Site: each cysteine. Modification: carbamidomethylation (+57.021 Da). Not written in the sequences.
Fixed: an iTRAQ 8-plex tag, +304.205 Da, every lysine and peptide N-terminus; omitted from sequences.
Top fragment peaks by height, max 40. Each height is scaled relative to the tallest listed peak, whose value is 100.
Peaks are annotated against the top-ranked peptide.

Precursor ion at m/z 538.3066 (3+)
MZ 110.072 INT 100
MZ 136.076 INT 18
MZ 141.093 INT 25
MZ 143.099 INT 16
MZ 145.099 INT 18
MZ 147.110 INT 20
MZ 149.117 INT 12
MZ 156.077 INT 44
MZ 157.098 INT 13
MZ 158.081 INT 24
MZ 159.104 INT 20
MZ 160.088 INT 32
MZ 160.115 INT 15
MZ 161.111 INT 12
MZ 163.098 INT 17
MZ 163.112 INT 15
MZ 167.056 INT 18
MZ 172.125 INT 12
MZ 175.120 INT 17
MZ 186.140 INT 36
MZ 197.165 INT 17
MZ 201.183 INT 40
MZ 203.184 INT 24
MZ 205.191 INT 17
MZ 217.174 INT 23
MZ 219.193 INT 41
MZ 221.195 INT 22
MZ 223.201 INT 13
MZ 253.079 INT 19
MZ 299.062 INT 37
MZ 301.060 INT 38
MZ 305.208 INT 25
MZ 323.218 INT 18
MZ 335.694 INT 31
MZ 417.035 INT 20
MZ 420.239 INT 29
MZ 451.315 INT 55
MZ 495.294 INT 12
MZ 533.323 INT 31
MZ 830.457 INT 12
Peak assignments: 451.315 y1 +K, 830.457 y4 +TYD, 420.239 b1 +D, 533.323 b2 +L, 335.694 b3²⁺ +H, 110.072 Imm-H, 136.076 Imm-Y
Best candidate: DLHITYDK (probable, 95%)
Molecular formula: C59[13C]14H117N17[15N]2O21 | Explained intensity: 27% | Bond coverage: 5 of 7 | Neutral mass: 1611.898 Da

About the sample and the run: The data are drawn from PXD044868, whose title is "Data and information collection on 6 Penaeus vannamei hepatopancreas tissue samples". Sample organism: Penaeus vannamei. Conditions of this sample: material: hepatopancreas; treatment: white spot syndrome virus infection; time: 12 h post infection. The proteins were cleaved with trypsin. Acquisition was done on Q Exactive HF.